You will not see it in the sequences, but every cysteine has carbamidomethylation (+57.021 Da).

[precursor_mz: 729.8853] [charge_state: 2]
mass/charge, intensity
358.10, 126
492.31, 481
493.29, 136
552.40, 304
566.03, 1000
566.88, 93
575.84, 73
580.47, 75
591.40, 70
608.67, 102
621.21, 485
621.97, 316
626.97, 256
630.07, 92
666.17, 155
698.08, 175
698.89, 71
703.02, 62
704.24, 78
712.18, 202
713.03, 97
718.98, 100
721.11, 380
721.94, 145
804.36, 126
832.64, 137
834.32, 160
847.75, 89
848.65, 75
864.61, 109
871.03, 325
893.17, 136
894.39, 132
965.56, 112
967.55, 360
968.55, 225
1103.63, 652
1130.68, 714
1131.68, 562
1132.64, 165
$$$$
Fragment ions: y4 492.31 | y5 +V 591.40 | y10 1130.68 | y10^2 566.03 | y11^2 +Q 630.07 | b9 967.55 | b7-NH3 704.24 | precursor-H2O^2 721.11 | y4 13C 493.29 | b9 13C 968.55 | y10 13C 1131.68
Peptide candidates:
1) SLQPGTHFVPFTK (prob. 90%)
Calculated monoisotopic mass: 1457.7667 Da
Precursor mass error: -7.3 ppm
Bond coverage: 4 of 12
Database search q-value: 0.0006
Organism: Chlamydomonas reinhardtii
Order taken from the database: S1-L2, P4-F8, P10-K13

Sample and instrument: This one is from Chlamydomonas reinhardtii. Conditions of this sample: run type: fraction series; strain: UTEX 2337 (cell wall-less); material: whole cells; extract: nuclear extract (CelLytic PN kit); method: size exclusion fractionation (BioSep-SEC-s4000), Orbitrap Fusion; fraction: 34. Proteolysis: trypsin. Fragment masses are of low resolution, good to about 0.5 m/z.